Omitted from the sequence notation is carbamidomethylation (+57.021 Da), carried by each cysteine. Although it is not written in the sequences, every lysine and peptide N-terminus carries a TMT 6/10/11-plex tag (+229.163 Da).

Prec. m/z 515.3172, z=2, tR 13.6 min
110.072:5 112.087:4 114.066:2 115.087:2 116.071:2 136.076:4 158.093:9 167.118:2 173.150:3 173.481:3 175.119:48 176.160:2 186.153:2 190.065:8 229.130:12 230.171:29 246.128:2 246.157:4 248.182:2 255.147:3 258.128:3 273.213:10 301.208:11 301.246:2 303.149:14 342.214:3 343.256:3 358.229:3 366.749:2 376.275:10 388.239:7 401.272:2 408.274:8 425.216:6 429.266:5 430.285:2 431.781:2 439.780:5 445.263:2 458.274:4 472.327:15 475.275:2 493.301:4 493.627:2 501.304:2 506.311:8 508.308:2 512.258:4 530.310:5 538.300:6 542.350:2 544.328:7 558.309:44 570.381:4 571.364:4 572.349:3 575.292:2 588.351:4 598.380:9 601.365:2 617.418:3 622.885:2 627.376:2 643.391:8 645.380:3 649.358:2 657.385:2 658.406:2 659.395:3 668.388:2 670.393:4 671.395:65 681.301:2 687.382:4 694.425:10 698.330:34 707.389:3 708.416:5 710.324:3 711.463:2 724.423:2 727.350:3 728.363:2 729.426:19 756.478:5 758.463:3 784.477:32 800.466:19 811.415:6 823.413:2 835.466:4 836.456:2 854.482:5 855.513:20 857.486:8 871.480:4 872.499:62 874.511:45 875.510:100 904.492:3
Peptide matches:
1. AGAELIAR (fairly confident, 95%)
Error: +1.7 ppm; Bonds covered: 7 of 7; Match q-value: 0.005; Measured neutral mass: 1028.620 Da; Order taken from the database: none
Assignments: imm. R-NH3 112.087, y1-NH3 158.093, y1 175.119, y2-NH3 229.130, cleaved tag 230.171, y2 246.157, a1 273.213, b1 301.208, y3-NH3 342.214, b2 358.229, a3 401.272, b3 429.266, y4 472.327, parent-H2O²⁺ 506.311, b4 558.309, y5 601.365, b5 671.395, y7 729.426, a6 756.478, b6 784.477, b7 855.513

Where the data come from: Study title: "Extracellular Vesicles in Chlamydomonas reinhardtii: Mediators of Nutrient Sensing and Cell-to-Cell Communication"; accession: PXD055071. The sample material stems from Chlamydomonas reinhardtii. The sample: material: extracellular vesicles from culture medium. Cleavage enzyme: trypsin. Instrument = Orbitrap Fusion; fragmentation = HCD.